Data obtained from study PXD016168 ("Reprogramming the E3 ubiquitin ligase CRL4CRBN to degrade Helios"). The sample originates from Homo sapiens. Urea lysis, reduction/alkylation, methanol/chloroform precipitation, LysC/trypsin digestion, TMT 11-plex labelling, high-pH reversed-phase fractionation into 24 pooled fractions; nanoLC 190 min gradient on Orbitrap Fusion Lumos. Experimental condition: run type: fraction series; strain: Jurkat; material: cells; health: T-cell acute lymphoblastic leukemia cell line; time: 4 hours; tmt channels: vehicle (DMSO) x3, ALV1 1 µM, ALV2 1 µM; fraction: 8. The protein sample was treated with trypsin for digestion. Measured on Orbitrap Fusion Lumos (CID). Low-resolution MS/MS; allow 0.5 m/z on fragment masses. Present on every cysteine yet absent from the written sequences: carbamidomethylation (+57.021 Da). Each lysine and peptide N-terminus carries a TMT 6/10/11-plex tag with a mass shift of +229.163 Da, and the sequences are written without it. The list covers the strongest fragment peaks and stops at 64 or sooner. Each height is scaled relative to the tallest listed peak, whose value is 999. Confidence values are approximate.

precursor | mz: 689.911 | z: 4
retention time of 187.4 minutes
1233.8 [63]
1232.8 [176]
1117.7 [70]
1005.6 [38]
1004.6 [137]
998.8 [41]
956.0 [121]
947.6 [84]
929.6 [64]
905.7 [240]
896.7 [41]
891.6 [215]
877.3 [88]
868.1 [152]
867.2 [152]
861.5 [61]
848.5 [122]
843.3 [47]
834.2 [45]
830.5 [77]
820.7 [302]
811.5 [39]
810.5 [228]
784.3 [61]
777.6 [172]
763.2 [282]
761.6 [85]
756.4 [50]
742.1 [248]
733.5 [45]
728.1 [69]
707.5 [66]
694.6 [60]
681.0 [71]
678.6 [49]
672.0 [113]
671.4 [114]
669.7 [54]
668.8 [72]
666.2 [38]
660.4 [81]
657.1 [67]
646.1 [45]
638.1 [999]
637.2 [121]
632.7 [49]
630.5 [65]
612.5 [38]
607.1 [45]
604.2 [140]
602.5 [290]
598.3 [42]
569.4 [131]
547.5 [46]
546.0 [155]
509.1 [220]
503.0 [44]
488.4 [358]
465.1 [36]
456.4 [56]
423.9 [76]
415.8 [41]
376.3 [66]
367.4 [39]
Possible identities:
1. VISTMSVGIDHLALDEIKK (very strong, 99%)
Modifications: only the fixed ones
Elemental formula: C115[13C]12H217N26[15N]3O35S
Theoretical neutral mass: 2755.6126 Da
Bonds covered: 15 of 18
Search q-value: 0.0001
Measured neutral mass: 2755.615 Da
Fragment annotation: 376.3 [y1] | 423.9 [y3++] | 488.4 [y4++] | 509.1 [y9+++] | 546.0 [y5++] | 602.5 [y6++ or a4] | 604.2 [y12+++] | 612.5 [b4-H2O] | 630.5 [b4] | 637.2 [y13+++] | 638.1 [y7++] | 694.6 [y8++] | 742.1 [b12++] | 761.6 [b5] | 763.2 [y9++] | 777.6 [b13++] | 810.5 [y18+++] | 820.7 [y10++] | 830.5 [b6-H2O] | 834.2 [b14++] | 848.5 [b6] | 877.3 [y11++] | 891.6 [b15++] | 905.7 [y12++] | 929.6 [b7-H2O] | 947.6 [b7] | 956.0 [b16++] | 998.8 [y14++] | 1004.6 [b8] | 1005.6 [b8 iso1] | 1117.7 [b9] | 1232.8 [b10] | 1233.8 [b10 iso1]